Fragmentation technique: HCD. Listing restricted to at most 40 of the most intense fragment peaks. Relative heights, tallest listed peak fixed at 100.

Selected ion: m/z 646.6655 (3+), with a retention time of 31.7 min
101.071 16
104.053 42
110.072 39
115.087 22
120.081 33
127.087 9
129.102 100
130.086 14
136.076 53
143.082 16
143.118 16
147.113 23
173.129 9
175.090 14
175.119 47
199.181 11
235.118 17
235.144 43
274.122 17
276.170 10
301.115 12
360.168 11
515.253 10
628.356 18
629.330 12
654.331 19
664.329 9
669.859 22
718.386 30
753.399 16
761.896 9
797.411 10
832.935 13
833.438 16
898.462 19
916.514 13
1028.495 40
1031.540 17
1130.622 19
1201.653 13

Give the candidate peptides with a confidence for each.
1) AAMAASPHAVDGNTVELKR: firm

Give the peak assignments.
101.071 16 unassigned
104.053 42 imm M
110.072 39 imm H
115.087 22 a2+
120.081 33 unassigned
127.087 9 unassigned
129.102 100 unassigned
130.086 14 unassigned
136.076 53 unassigned
143.082 16 b2+
143.118 16 unassigned
147.113 23 unassigned
173.129 9 unassigned
175.090 14 unassigned
175.119 47 y1+
199.181 11 unassigned
235.118 17 int(PH)
235.144 43 unassigned
274.122 17 b3+
276.170 10 unassigned
301.115 12 unassigned
360.168 11 b8-H2O++
515.253 10 unassigned
628.356 18 unassigned
629.330 12 unassigned
654.331 19 unassigned
664.329 9 unassigned
669.859 22 y12++
718.386 30 y13++
753.399 16 y14-NH3++
761.896 9 y14++
797.411 10 y15++
832.935 13 y16++
833.438 16 y16++ iso1
898.462 19 y17++
916.514 13 y8+
1028.495 40 unassigned
1031.540 17 y9+
1130.622 19 y10+
1201.653 13 y11+

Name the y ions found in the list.
y1, y8, y9, y10, y11, y12, y13, y14, y15, y16 and y17.

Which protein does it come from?
Heterogeneous nuclear ribonucleoprotein A0 (HNRNPA0, Q13151), residues 63 to 81.

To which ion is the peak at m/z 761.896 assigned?
The ion at m/z 761.896 is y14++, corresponding to the last 14 residues (SPHAVDGNTVELKR), charge 2+.